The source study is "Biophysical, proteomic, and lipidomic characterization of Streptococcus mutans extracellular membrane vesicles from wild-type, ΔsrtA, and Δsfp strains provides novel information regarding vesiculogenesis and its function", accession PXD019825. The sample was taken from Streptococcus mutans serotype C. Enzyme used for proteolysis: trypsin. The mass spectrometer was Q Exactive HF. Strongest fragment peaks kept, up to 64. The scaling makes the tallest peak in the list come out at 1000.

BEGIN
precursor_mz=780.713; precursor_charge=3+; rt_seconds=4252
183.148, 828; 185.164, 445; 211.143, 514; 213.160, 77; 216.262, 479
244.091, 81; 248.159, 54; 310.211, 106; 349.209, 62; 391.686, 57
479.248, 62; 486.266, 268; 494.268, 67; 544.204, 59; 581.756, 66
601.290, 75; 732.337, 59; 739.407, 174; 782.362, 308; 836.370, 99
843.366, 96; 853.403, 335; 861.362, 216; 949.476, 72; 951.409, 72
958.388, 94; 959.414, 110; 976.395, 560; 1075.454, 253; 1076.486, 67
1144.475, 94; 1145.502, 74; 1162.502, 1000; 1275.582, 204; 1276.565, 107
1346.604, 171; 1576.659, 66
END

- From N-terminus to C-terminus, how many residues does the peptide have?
  Residue count: 21.

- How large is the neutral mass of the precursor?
  2339.117 Da, the result of (m/z minus 1.00728) times 3.

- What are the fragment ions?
  1162.502 -> y10, 183.148 -> int PI-CO, 976.395 -> y8, 211.143 -> int PI, 185.164 -> a2, 486.266 -> y4, 1075.454 -> y9, 861.362 -> y7, 1275.582 -> y11, 1346.604 -> y12, 959.414 -> y17^2, 310.211 -> b3, 843.366 -> y7-H2O, 1144.475 -> y10-H2O, 958.388 -> y8-H2O, 244.091 -> int NE, 213.160 -> b2, 601.290 -> y5, 581.756 -> y10^2, 349.209 -> y3, 732.337 -> y6, 248.159 -> y2

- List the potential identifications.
  IVPIVNENDAISVDEMDHTTK
ID confidence: 90%

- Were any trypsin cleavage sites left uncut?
  No site was missed.